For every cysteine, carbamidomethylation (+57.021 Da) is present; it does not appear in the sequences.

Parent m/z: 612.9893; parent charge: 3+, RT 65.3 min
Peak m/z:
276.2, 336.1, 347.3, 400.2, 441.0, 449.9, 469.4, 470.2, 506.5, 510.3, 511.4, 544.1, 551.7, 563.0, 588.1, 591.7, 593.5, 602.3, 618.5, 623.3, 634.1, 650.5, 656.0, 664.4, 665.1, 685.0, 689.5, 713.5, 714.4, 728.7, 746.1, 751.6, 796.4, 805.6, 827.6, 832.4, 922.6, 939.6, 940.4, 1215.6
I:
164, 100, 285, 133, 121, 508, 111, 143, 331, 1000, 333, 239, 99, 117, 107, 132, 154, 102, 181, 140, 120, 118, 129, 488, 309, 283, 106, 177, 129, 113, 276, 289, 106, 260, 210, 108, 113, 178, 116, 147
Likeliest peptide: INQLDELIM[Oxidation]QLYATR
P(correct): 0.50
Other possibilities: INQLDELLM[Oxidation]QLYATR, 0.50
Mass alone cannot separate the I and L versions.
Precursor neutral mass: 1835.946 Da
Peak annotations (best match):
276.2 y2
347.3 y3
449.9 y7 2+
469.4 b4
470.2 b8 2+
506.5 y8 2+
510.3 y4
511.4 y4 M+1
544.1 b9 2+
563.0 y9 2+
618.5 y10-H2O 2+
623.3 y5
664.4 b11 2+
685.0 y11 2+
713.5 b6
746.1 b12 2+
751.6 y6
805.6 y13 2+
832.4 b14 2+
922.6 b8-NH3
939.6 b8
940.4 b8 M+1

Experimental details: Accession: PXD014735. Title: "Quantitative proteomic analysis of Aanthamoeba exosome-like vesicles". Sample: Acanthamoeba castellanii. Recorded for this sample: strain: ATCC 30010; material: extracellular vesicles from culture supernatant; medium: PYG medium (proteose peptone yeast extract glucose); extract: exosome-like vesicle protein, trypsin digest, desalted. Proteolysis was carried out with trypsin. The peptide ions were fragmented by CID; the mass spectrometer was LTQ Orbitrap. Fragment masses are of low resolution, good to about 0.5 m/z.